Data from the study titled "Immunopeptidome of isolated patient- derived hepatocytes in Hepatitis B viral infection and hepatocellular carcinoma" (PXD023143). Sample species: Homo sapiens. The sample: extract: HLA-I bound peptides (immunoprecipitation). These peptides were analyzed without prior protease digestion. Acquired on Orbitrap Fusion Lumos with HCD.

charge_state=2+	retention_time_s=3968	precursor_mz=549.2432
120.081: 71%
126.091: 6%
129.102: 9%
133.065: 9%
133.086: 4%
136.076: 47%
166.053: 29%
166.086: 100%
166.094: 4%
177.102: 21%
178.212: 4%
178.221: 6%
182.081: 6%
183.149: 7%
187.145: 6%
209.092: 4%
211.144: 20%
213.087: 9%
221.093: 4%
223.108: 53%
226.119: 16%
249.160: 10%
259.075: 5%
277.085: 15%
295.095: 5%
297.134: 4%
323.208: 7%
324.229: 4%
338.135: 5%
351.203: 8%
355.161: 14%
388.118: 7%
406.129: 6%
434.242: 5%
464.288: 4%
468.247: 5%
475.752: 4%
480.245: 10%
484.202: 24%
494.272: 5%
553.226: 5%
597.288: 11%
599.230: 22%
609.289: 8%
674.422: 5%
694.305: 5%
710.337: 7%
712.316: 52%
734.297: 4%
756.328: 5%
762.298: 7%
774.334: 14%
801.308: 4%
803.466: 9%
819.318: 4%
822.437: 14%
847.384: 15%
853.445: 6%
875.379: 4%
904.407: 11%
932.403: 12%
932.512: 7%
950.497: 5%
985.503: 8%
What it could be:
1. LPQEEDYGF, almost certain
Modified residues: none | Calculated mass: 1096.4713 Da | Protein: Phosphatidylinositol 3,4,5-trisphosphate-dependent Rac exchanger 1 protein (PREX1, Q8TCU6) | Protein's organism: Homo sapiens | Residues the ladder does not order: L1-P2, Q3-E4
Annotation: 120.081 imm. F, 136.076 imm. Y, 166.086 y1, 183.149 a2, 211.144 b2, 221.093 int(YG), 223.108 y2, 226.119 int(PQ), 355.161 int(PQE), 468.247 b4, 484.202 int(PQEE), 597.288 b5, 599.230 int(PQEED), 694.305 b6-H2O, 712.316 b6, 762.298 int(PQEEDY), 847.384 a7, 875.379 b7, 904.407 a8, 932.403 b8
Probable co-eluting peptide: LPIPGPVEEM[+15.9949], charge 2, m/z 549.28; its peaks: 166.053 y1, 295.095 y2, 324.229 b3, 674.422 b7, 774.334 y7, 803.466 b8, 932.512 b9